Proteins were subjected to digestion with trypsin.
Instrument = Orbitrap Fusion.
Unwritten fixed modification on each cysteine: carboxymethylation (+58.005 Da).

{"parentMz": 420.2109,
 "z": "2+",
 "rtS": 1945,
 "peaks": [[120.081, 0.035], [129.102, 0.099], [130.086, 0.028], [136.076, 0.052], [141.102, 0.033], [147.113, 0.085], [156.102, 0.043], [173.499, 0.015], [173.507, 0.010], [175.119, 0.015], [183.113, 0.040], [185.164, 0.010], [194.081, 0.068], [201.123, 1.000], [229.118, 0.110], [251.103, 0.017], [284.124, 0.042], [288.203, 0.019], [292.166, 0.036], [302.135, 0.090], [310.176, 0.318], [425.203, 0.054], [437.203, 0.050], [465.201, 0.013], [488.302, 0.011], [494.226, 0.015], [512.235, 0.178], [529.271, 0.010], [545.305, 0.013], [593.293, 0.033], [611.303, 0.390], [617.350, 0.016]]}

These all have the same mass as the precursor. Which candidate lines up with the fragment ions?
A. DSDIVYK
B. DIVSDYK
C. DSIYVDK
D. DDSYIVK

Answer: B
Per candidate, the matched b and y ions number 2 for A, 6 for B, 1 for C and 1 for D.

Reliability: high, 99%
Explained peaks: {"y1-18": 129.102, "y1-17": 130.086, "imm. Y": 136.076, "y1": 147.113, "a2": 201.123, "b2": 229.118, "int VSD-18": 284.124, "y2-18": 292.166, "int VSD": 302.135, "y2": 310.176, "y3": 425.203, "int VSDY": 465.201, "y4-18": 494.226, "y4": 512.235, "y5-18": 593.293, "y5": 611.303}